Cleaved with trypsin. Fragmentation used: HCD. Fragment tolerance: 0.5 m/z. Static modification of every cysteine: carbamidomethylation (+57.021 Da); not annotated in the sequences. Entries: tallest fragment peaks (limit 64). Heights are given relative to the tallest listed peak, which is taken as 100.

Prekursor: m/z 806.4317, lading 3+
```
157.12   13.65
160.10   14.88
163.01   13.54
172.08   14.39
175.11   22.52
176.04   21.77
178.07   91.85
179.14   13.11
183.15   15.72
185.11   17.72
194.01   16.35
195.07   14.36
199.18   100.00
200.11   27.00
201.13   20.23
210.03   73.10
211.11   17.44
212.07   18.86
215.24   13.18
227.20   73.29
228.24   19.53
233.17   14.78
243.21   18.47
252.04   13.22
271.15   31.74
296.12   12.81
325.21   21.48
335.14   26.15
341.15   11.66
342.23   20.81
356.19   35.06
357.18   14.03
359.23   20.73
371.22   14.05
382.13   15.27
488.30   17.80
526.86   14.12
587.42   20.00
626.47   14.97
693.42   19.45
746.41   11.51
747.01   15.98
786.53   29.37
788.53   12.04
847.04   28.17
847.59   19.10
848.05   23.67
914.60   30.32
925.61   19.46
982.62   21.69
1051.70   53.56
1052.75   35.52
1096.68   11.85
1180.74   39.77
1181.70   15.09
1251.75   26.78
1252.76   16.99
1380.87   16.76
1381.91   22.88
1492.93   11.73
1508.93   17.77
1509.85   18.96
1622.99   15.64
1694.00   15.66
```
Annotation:
m/z 175.11: y1 +R
m/z 359.23: y3 +AL
m/z 488.30: y4 +E
m/z 587.42: y5 +V
m/z 786.53: y7 +QA
m/z 914.60: y8 +Q
m/z 1051.70: y9 +H
m/z 1180.74: y10 +E
m/z 1251.75: y11 +A
m/z 1380.87: y12 +E
m/z 1508.93: y13 +Q
m/z 847.04: y15++ +AL
m/z 227.20: b2 +LL
m/z 356.19: b3 +E
m/z 157.12: y1-H2O
m/z 271.15: y2-NH3
m/z 342.23: y3-NH3
m/z 199.18: a2
m/z 626.47: b6 or y11++
m/z 1052.75: y9 iso1
m/z 1181.70: y10 iso1
m/z 1252.76: y11 iso1
m/z 1509.85: y13 iso1
Rank 1: LLEVNGVALQEAEHQQAVEALR [confident]
Modified residues: none | Error: +0.9 ppm | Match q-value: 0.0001 | Order not fixed by the main ion series: V4-V7, A8-L9, Q16-A17, A20-L21